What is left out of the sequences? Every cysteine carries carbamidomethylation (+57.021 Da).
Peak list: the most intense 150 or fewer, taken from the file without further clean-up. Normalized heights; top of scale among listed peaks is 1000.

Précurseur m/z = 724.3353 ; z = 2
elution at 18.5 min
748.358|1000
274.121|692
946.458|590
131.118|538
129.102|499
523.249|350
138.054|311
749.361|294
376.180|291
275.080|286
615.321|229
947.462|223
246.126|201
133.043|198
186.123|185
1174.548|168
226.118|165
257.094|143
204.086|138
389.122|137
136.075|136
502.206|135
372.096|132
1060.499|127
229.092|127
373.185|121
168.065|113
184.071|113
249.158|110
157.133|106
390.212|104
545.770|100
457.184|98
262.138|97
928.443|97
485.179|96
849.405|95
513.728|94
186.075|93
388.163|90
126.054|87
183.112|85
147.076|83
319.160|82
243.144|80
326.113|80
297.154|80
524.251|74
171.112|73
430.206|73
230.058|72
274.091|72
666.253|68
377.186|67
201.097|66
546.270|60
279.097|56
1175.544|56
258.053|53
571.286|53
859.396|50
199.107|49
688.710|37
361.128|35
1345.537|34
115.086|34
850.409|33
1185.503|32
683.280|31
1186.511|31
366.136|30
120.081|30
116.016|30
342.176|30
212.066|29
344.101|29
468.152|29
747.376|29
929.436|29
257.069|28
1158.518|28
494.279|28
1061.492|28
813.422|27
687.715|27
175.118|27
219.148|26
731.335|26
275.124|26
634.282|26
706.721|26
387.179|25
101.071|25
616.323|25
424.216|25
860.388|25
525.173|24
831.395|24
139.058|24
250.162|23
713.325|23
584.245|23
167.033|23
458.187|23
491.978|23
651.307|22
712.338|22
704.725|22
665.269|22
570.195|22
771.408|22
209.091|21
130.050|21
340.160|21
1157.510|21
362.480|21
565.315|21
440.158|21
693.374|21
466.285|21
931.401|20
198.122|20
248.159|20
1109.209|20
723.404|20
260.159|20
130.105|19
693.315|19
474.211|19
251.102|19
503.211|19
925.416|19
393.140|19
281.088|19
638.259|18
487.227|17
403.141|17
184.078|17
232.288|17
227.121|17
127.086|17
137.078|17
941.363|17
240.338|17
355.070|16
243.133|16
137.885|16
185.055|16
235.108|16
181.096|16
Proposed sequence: LCNNPTPQFGGKD, 0.99
Modifications: only the fixed ones
Theoretical neutral mass: 1446.6562 Da
Matched intensity: 50%
Bond coverage: 10 of 12
Measured neutral mass: 1446.656 Da
Matched peaks: 262.138 [y2]; 319.160 [y3]; 376.180 [y4]; 523.249 [y5]; 651.307 [y6]; 748.358 [y7]; 849.405 [y8]; 946.458 [y9]; 1060.499 [y10]; 1174.548 [y11]; 274.121 [b2]; 388.163 [b3]; 502.206 [b4]; 925.416 [b8]; 634.282 [y6-NH3]; 731.335 [y7-NH3]; 831.395 [y8-H2O]; 928.443 [y9-H2O]; 1157.510 [y11-NH3]; 485.179 [b4-NH3]; 683.280 [b6-NH3]; 246.126 [a2]; 474.211 [a4]; 243.144 [internal GGK]; 373.185 [internal PQF]; 389.122 [internal CNN]; 390.212 [internal FGGK]; 424.216 [internal PTPQ]; 430.206 [internal PQFG]; 487.227 [internal PQFGG]; 571.286 [internal PTPQF]; 615.321 [internal PQFGGK]; 101.071 [Q immonium]; 120.081 [F immonium]; 133.043 [C(cam) immonium]; 275.124 [b2 isotope]; 377.186 [y4 isotope]; 503.211 [b4 isotope]; 524.251 [y5 isotope]; 616.323 [internal PQFGGK isotope]; 749.361 [y7 isotope]; 850.409 [y8 isotope]; 947.462 [y9 isotope]; 1158.518 [y11-NH3 isotope]; 1175.544 [y11 isotope]

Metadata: The biological source of the sample is Homo sapiens. The sample: strain: MDA-MB-231; material: conditioned medium (secretome); method: SILAC, Q Exactive. Ion dissociation was performed by HCD.